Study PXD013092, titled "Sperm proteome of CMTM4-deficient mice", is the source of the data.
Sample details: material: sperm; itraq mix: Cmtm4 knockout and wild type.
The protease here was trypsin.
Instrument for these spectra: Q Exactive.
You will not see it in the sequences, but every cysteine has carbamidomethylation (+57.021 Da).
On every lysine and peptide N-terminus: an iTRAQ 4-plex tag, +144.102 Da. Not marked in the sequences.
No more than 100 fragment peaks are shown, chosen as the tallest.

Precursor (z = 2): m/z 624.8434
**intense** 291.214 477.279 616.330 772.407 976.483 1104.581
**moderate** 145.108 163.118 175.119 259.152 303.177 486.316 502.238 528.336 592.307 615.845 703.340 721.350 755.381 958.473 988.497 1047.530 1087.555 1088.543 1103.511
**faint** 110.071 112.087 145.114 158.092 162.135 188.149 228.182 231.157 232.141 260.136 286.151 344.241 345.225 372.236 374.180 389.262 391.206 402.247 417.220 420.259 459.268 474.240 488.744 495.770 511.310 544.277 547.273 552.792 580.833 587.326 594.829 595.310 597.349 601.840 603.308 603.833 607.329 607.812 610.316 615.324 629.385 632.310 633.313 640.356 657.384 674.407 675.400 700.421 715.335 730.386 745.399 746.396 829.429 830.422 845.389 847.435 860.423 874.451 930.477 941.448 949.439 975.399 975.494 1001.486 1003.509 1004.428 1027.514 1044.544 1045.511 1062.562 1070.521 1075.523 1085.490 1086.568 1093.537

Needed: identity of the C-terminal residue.
K, that is, lysine.

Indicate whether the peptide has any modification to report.
No, there is none to report.

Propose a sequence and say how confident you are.
NLREDGEK (0.99)

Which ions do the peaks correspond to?
imm(R-NH3) at 112.087; whole tag at 145.108; a_1 at 231.157; b_1 at 259.152; y_1 at 291.214; a_2 at 344.241; b_2 at 372.236; y_2-H2O at 402.247; y_2 at 420.259; y_3-H2O at 459.268; y_3 at 477.279; y_7^2 at 495.770; b_3-NH3 at 511.310; b_3 at 528.336; y_4 at 592.307; precursor-H2O^2 at 615.845; precursor-NH3^2 at 616.330; a_4 at 629.385; b_4-NH3 at 640.356; b_4 at 657.384; y_5-H2O at 703.340; y_5 at 721.350; b_5-NH3 at 755.381; b_5 at 772.407; b_6 at 829.429; y_6-NH3 at 860.423; a_7 at 930.477; b_7-NH3 at 941.448; b_7 at 958.473

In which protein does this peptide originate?
Guanine nucleotide-binding protein G(i) subunit alpha-3 (Gnai3, Q9DC51), residues 22 to 29 (not unique: other genes encoding it, 2).

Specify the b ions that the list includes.
b1, b2, b3, b4, b5, b6 and b7.

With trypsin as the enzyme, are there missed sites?
Cleavage was missed after R3, for a total of 1.